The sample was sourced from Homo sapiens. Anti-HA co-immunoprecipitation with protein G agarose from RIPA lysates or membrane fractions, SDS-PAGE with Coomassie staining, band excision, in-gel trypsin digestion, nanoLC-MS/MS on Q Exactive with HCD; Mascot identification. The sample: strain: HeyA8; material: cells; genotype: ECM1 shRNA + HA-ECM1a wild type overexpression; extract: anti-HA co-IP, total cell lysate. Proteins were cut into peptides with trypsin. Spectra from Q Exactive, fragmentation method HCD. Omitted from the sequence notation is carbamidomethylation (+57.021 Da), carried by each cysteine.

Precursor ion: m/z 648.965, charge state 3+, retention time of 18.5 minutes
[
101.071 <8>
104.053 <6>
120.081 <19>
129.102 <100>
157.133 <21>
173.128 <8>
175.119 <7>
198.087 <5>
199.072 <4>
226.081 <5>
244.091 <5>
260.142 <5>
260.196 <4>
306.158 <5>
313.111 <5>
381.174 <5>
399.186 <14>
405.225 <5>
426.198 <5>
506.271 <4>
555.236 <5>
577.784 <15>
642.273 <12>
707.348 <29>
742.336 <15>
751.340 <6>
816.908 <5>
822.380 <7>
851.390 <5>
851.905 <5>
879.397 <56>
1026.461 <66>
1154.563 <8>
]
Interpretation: QDSLESMKFGDSNTVMR, probability 0.99
Mods: none
Monoisotopic mass: 1943.8717 Da
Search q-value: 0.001
Protein match: Desmoplakin (DSP, P15924)
Residues: 909-925
Observed mass: 1943.873 Da
Order not shown by the fragments: Q1-D2, S3-L4, E5-M7, S12-N13
Labelled peaks: y(1) at 175.119, y(2) at 306.158, y(3) at 405.225, y(4) at 506.271, y(6) at 707.348, y(7) at 822.380, y(8) at 879.397, y(9) at 1026.461, y(10) at 1154.563, y(10)++ at 577.784, y(13)++ at 751.340, y(15)++ at 851.390, b(2) at 244.091, y(13)-H2O++ at 742.336, b(2)-H2O at 226.081, b(3)-H2O at 313.111, b(4)-H2O at 426.198, b(5)-H2O at 555.236, b(6)-H2O at 642.273, a(1) at 101.071, internal MK at 260.142, imm. M at 104.053, imm. F at 120.081